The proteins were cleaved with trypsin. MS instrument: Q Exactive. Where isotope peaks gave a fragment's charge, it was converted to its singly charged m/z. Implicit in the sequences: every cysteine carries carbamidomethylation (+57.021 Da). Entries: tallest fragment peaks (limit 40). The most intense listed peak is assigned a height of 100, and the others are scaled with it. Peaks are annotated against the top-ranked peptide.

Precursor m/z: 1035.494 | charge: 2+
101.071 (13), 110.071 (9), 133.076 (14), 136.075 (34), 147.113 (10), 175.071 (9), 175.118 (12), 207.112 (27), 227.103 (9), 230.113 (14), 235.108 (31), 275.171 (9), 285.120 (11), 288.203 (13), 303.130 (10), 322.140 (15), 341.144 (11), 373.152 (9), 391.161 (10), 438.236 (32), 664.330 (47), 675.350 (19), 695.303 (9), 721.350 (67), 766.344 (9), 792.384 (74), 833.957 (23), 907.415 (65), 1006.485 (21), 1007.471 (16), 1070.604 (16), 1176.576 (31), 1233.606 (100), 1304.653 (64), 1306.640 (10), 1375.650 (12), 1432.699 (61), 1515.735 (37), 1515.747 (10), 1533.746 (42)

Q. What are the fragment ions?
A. 1233.606 = y12, 792.384 = y7, 721.350 = y6, 907.415 = y8, 1304.653 = y13, 1432.699 = y15, 664.330 = y5, 1533.746 = y16, 136.075 = imm Y, 438.236 = y3, 235.108 = b2, 1176.576 = y11, 207.112 = a2, 1006.485 = y9, 322.140 = b3, 230.113 = internal QT, 101.071 = imm Q, 341.144 = internal DAGP, 285.120 = internal SSQ-H2O, 391.161 = b4-H2O, 147.113 = y1, 1515.747 = y16-H2O, 303.130 = internal SSQ, 766.344 = b8, 695.303 = b7, 175.071 = internal SS, 275.171 = y2, 227.103 = internal PE

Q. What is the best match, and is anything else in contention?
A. AYSSQTGAAGGLVDAGPEYQK (prob. 99%)

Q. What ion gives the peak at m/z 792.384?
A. mz=792.384; ion=y7; description=the last 7 residues (AGPEYQK), charge 1+